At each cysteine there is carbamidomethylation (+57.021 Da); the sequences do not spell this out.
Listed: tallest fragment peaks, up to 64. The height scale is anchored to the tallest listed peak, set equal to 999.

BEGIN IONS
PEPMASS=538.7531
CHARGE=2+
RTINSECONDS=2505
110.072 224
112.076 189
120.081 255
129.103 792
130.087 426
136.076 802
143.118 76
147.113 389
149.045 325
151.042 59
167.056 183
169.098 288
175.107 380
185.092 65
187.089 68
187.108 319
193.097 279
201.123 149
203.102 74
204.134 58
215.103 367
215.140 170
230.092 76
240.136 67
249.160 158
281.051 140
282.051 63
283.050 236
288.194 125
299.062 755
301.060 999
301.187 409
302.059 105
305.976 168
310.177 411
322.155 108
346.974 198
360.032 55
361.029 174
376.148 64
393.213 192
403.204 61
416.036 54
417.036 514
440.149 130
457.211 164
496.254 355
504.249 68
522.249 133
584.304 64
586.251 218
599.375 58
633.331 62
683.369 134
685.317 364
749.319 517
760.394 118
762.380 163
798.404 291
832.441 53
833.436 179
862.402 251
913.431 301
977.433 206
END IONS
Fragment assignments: y1 +K (147.113), y2 +Y (310.177), y3 +M(+15.99) (457.211), y4 +E (586.251), y5 +Y (749.319), y6 +I (862.402), y7 +D (977.433), b2 +VD (215.103), y1-H2O (129.103), y1-NH3 (130.087), y3-CH4SO (393.213), y5-CH4SO (685.317), y6-CH4SO (798.404), y7-CH4SO (913.431), a2 (187.108), int. YEM(+15.99) (440.149), imm. Y (136.076)
Top hit: VDIYEM(+15.99)YK 99%
Mods: oxidation on M6 | Mass error: +1.9 ppm | Intensity explained: 41% | From protein: M18 family aminopeptidase (CD630_10720, Q18AS5) | Protein's organism: Clostridioides difficile

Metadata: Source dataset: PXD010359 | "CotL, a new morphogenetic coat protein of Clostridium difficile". Sample source (organism): Clostridioides difficile 630. Sample details: strain: 630; material: spores; extract: total spore proteins, urea 8 M. Digested with trypsin. The fragmentation method was HCD, and the measurements were made on Q Exactive HF.